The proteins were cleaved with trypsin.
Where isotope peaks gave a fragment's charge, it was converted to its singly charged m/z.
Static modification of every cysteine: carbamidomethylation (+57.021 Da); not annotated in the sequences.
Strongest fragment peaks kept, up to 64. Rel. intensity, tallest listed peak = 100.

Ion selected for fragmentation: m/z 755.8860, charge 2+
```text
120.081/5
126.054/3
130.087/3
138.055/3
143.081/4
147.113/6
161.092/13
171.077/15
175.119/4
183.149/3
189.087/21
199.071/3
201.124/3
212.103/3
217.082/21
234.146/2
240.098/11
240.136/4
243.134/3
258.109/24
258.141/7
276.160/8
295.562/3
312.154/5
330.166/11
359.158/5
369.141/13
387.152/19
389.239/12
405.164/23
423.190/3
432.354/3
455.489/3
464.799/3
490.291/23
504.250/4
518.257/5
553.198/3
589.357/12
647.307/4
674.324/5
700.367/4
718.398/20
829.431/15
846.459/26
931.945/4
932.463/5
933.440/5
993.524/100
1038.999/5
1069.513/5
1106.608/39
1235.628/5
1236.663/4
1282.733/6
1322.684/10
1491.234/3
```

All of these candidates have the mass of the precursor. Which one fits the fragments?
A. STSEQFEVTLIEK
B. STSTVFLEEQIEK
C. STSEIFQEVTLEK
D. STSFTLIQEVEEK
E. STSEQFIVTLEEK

C (STSEIFQEVTLEK). Totals of matched b and y ions: 8 for A, 6 for B, 13 for C, 6 for D and 8 for E.

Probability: 0.99
Fragment matches: [(147.113, "y1 +K"), (276.160, "y2 +E"), (389.239, "y3 +L"), (490.291, "y4 +T"), (589.357, "y5 +V"), (718.398, "y6 +E"), (846.459, "y7 +Q"), (993.524, "y8 +F"), (1106.608, "y9 +I"), (1322.684, "y11 +SE"), (189.087, "b2 +ST"), (405.164, "b4 +SE"), (1235.628, "b11"), (130.087, "y1-NH3"), (258.141, "y2-H2O"), (829.431, "y7-NH3"), (171.077, "b2-H2O"), (258.109, "b3-H2O"), (387.152, "b4-H2O"), (647.307, "b6-H2O"), (161.092, "a2"), (199.071, "int. SE-H2O"), (201.124, "int. VT"), (217.082, "int. SE"), (243.134, "int. EI"), (312.154, "int. SEI-H2O"), (330.166, "int. SEI"), (504.250, "int. FQEV"), (120.081, "imm(F)")]